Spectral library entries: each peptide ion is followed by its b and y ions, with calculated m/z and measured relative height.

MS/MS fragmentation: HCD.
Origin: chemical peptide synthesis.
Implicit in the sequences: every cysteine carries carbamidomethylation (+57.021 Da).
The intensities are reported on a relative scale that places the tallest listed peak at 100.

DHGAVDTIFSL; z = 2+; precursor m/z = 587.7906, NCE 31
132.102 29 y1
219.134 98 y2
381.152 21 b4
480.220 28 b5
696.295 79 b7
809.379 100 b8
956.447 22 b9

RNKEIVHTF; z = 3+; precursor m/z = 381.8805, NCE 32
166.086 96 y1
200.127 4 b3(2+)
252.134 3 y4(2+)
264.648 56 b4(2+)
267.134 41 y2
271.151 75 b2
321.190 10 b5(2+)
370.724 5 b6(2+)
399.246 100 b3
404.193 45 y3
439.254 67 b7(2+)
503.261 16 y4
528.289 56 b4
616.345 9 y5
641.373 24 b5
740.441 28 b6

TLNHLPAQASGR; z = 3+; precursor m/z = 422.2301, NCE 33
175.119 34 y1
215.139 12 b2
232.140 10 y2
290.166 4 b5(2+)
319.172 55 y3
338.692 10 b6(2+)
343.683 10 y7(2+)
374.211 3 b7(2+)
390.210 100 y4
438.240 17 b8(2+)
466.241 27 b4
518.268 50 y5
525.776 5 y10(2+)
579.325 58 b5
589.305 21 y6
676.378 4 b6
686.358 48 y7
747.415 18 b7
799.442 9 y8
875.473 3 b8

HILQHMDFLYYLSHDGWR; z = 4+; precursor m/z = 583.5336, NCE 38
175.119 65 y1
251.150 49 b2
315.180 51 b5(2+)
335.656 39 y5(2+)
364.234 17 b3
379.172 23 y6(2+)
418.220 100 y3
435.714 8 y7(2+)
438.213 73 b7(2+)
492.293 49 b4
511.747 91 b8(2+)
517.246 12 y8(2+)
533.247 65 y4
568.289 49 b9(2+)
629.352 28 b5
649.821 13 b10(2+)
670.306 50 y5
757.338 82 y6
870.422 54 y7
875.419 11 b7
1033.485 37 y8
1196.548 26 y9

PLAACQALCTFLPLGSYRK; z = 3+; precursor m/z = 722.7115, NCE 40
147.113 25 y1
211.144 48 b2
282.181 18 b3
353.218 14 b4
362.211 5 y6(2+)
410.737 14 y7(2+)
513.249 9 b5
553.309 7 y4
610.331 35 y5
641.308 20 b6
712.345 36 b7
723.415 43 y6
820.468 100 y7
825.429 16 b8
827.443 6 y14(2+)
933.552 12 y8
1080.620 8 y9
1181.668 7 y10

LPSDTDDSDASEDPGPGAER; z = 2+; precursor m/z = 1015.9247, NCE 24
175.119 4 y1
211.144 4 b2
298.176 2 b3
413.203 4 b4
514.251 2 b5
529.273 4 y5
586.294 3 y6
629.278 7 b6
683.347 100 y7
744.305 8 b7
798.374 10 y8
831.337 2 b8
910.856 2 y18(2+)
927.417 5 y9
946.364 7 b9
959.383 15 y19(2+)
1014.449 9 y10
1017.401 4 b10
1085.486 7 y11
1200.513 4 y12
1233.475 6 b12
1287.545 7 y13
1348.502 51 b13
1402.572 4 y14
1502.577 2 b15
1517.599 4 y15
1618.646 3 y16
1820.705 2 y18

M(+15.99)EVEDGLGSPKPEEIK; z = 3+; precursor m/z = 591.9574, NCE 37
147.113 100 y1
260.197 60 y2
277.085 47 b2
376.154 30 b3
389.239 10 y3
420.745 10 y7(2+)
464.261 8 y8(2+)
492.772 10 y9(2+)
577.824 23 y11(2+)
615.335 97 y5
635.338 19 y12(2+)
699.859 24 y13(2+)
749.393 13 y14(2+)
840.483 59 y7
984.536 38 y9
1269.668 10 y12

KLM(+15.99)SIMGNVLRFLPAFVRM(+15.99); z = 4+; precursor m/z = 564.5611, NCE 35
166.053 15 y1
211.115 3 y3(2+)
242.186 4 b2
284.649 17 y4(2+)
295.173 6 b5(2+)
320.168 1 y5(2+)
322.154 18 y2
360.693 3 b6(2+)
368.694 80 y6(2+)
389.222 7 b3
420.570 9 b11(3+)
421.223 46 y3
446.225 3 b8(2+)
476.254 12 b4
495.759 5 b9(2+)
556.302 1 y14(3+)
568.291 91 y4
576.821 5 y9(2+)
589.338 55 b5
630.352 61 b11(2+)
633.363 42 y10(2+)
639.328 53 y5
645.363 3 b17(3+)
682.897 14 y11(2+)
697.397 2 b18(3+)
703.886 100 b12(2+)
720.378 10 b6
736.381 66 y6
739.919 10 y12(2+)
760.428 86 b13(2+)
768.429 40 y13(2+)
777.400 9 b7
808.954 2 b14(2+)
833.950 11 y14(2+)
844.473 18 b15(2+)
891.443 11 b8
918.007 2 b16(2+)

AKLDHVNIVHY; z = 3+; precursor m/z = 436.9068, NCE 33
182.081 23 y1
200.139 17 b2
283.158 14 b5(2+)
313.223 3 b3
319.140 100 y2
323.171 1 y5(2+)
332.692 3 b6(2+)
372.706 1 y6(2+)
389.714 13 b7(2+)
418.208 13 y3
428.250 3 b4
441.235 28 y7(2+)
446.256 8 b8(2+)
495.790 1 b9(2+)
498.749 13 y8(2+)
531.293 5 y4
555.291 19 y9(2+)
564.320 3 b10(2+)
565.309 19 b5
619.338 4 y10(2+)
645.336 16 y5
664.378 4 b6
744.404 8 y6
778.421 4 b7
881.463 2 y7
891.505 6 b8
990.573 3 b9
996.490 1 y8
1109.574 1 y9